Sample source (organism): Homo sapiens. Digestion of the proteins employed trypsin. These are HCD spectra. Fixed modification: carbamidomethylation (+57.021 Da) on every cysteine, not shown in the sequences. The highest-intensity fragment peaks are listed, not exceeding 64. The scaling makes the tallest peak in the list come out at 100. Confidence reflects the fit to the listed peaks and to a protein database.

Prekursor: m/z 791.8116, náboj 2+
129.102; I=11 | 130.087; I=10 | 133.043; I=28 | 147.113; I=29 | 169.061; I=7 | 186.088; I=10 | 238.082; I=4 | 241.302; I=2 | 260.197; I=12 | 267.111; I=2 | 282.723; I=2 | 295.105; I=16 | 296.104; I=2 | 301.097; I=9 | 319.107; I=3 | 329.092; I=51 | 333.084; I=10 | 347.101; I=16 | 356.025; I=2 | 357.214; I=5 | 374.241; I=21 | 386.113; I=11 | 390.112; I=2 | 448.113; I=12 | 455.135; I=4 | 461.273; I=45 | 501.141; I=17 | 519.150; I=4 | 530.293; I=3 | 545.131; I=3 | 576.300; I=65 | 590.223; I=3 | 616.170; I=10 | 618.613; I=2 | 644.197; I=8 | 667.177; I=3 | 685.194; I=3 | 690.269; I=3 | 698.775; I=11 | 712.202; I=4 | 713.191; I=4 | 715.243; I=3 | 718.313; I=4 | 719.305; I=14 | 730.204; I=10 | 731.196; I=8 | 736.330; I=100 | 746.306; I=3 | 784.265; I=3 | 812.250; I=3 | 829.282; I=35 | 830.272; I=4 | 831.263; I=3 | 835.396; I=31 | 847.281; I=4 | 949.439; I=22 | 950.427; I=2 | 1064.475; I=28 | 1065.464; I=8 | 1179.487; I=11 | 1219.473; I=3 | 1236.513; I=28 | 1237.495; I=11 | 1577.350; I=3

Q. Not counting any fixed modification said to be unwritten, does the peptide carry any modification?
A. Yes. What should be reported: deamidation on N10.

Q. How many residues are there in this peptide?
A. It contains 14 residues.

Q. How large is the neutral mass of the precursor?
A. 1581.609 Da, where the mass equals 2 times (m/z − 1.00728).

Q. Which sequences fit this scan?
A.
1. EGCGDDNVCN(+0.98)SNLK	confident, 98%

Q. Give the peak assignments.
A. [(129.102, "y1-H2O"), (130.087, "y1-NH3"), (133.043, "imm C(cam)"), (147.113, "y1"), (169.061, "b2-H2O"), (260.197, "y2"), (319.107, "a3"), (329.092, "b3-H2O"), (333.084, "int. CGD"), (347.101, "b3"), (357.214, "y3-NH3"), (374.241, "y3"), (386.113, "b4-H2O"), (448.113, "int. CGDD"), (461.273, "y4"), (501.141, "b5-H2O"), (519.150, "b5"), (576.300, "y5"), (616.170, "b6-H2O"), (690.269, "y12-NH3 2+"), (698.775, "y12 2+"), (718.313, "y6-H2O"), (719.305, "y6-NH3"), (730.204, "b7-H2O"), (731.196, "b7-NH3"), (736.330, "y6"), (829.282, "b8-H2O"), (830.272, "b8-NH3"), (835.396, "y7"), (847.281, "b8"), (949.439, "y8"), (1064.475, "y9"), (1179.487, "y10"), (1219.473, "y11-NH3"), (1236.513, "y11")]